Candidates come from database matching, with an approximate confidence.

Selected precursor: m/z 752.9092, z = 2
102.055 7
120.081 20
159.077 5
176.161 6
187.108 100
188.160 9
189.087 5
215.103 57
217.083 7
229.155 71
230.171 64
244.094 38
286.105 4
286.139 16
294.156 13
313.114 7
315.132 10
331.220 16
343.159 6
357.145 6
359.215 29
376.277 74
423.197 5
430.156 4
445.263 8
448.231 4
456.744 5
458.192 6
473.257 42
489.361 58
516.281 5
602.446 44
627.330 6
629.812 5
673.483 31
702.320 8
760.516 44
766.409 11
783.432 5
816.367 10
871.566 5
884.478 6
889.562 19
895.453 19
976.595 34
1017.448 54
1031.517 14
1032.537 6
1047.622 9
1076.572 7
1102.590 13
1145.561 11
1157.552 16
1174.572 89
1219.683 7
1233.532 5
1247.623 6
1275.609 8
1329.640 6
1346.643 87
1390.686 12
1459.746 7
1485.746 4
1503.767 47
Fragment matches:
m/z 187.108: a2
m/z 376.277: y1
m/z 230.171: intact tag
m/z 489.361: y2
m/z 215.103: b2
m/z 760.516: y5
m/z 602.446: y3
m/z 244.094: int(AGD)
m/z 976.595: y7
m/z 673.483: y4
m/z 889.562: y6
m/z 286.139: b3
m/z 315.132: int(AGDA)
m/z 1047.622: y8
m/z 102.055: immonium E
m/z 1219.683: y10
m/z 458.192: b5
m/z 343.159: b4
Plausible peptides:
  DVAGDASESALLK[TMT6plex]: 99%
Modified residues: a TMT 6/10/11-plex tag on K13
Precursor mass error: +3.7 ppm
Protein match: Sodium/potassium-transporting ATPase subunit alpha-3 (Atp1a3, Q6PIC6)
Organism: Mus musculus
Observed mass: 1503.804 Da
Stretches of unproven order: D1-V2

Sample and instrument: The material is from Mus musculus. Sample conditions: material: brain myelin; mixed conditions: wild type and FA2H knockout at 6, 13 and 17 months. The protein sample was treated with trypsin for digestion. The spectra were recorded on LTQ Orbitrap Velos. Multiply charged fragments may be listed at their singly charged m/z, since the data were charge-deconvoluted.